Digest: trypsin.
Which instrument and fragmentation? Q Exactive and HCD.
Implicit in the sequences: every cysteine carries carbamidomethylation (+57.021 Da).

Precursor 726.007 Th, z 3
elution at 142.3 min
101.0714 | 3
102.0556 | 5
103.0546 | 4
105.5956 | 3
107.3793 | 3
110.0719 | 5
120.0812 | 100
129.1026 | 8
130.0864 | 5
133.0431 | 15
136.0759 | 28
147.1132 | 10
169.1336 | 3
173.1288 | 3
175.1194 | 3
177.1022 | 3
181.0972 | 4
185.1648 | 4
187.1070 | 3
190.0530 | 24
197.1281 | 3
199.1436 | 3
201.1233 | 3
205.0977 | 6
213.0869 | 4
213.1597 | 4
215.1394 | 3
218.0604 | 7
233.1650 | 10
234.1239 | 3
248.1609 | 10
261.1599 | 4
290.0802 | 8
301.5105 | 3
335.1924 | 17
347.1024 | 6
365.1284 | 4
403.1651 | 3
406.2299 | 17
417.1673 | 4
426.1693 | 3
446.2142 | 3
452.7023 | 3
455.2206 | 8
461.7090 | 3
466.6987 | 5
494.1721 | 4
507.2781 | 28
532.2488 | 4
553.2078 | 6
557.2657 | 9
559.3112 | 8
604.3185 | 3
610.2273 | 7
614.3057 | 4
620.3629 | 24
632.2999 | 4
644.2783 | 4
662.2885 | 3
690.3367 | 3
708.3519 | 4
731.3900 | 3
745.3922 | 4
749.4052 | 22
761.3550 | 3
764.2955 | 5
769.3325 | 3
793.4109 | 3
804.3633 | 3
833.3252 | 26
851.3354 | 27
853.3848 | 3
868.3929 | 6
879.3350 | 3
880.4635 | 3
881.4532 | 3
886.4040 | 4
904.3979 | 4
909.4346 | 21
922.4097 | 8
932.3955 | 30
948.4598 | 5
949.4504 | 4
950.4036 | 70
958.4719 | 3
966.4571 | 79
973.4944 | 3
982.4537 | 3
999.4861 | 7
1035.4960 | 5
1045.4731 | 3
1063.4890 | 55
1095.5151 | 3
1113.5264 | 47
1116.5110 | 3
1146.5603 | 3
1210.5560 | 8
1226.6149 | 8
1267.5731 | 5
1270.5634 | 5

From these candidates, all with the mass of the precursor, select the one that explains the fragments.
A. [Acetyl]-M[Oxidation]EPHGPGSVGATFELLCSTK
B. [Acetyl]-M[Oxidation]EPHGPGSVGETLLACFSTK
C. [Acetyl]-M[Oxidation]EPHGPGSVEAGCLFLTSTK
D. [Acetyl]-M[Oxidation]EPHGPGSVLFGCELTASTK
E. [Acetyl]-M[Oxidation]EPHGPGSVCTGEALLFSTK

[Acetyl]-M[Oxidation]EPHGPGSVLFGCELTASTK, choice D. Matched fragment ions of the b and y series: 11 for A, 11 for B, 11 for C, 23 for D and 11 for E.

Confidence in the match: 0.99
Marked peaks: 147.1132: y1 | 248.1609: y2 | 335.1924: y3 | 406.2299: y4 | 507.2781: y5 | 620.3629: y6 | 749.4052: y7 | 909.4346: y8 | 455.2206: y8++ | 966.4571: y9 | 1113.5264: y10 | 557.2657: y10++ | 1226.6149: y11 | 190.0530: b1 | 553.2078: b4 | 610.2273: b5 | 851.3354: b8 | 426.1693: b8++ | 950.4036: b9 | 1063.4890: b10 | 532.2488: b10++ | 1210.5560: b11 | 1267.5731: b12 | 129.1026: y1-H2O | 130.0864: y1-NH3 | 731.3900: y7-H2O | 446.2142: y8-H2O++ | 1095.5151: y10-H2O | 833.3252: b8-H2O | 417.1673: b8-H2O++ | 886.4040: b9-CH4SO | 932.3955: b9-H2O | 466.6987: b9-H2O++ | 999.4861: b10-CH4SO | 1045.4731: b10-H2O | 1146.5603: b11-CH4SO | 922.4097: a9 | 1035.4960: a10 | 177.1022: int FG-CO | 185.1648: int VL-CO | 187.1070: int SV | 197.1281: int LT-H2O | 205.0977: int FG | 213.1597: int VL | 215.1394: int LT | 218.0604: int GC | 233.1650: int LF-CO | 261.1599: int LF | 290.0802: int CE | 347.1024: int GCE | 365.1284: int FGC | 403.1651: int CEL | 494.1721: int FGCE | 102.0556: imm(E) | 110.0719: imm(H) | 120.0812: imm(F) | 133.0431: imm(C(cam))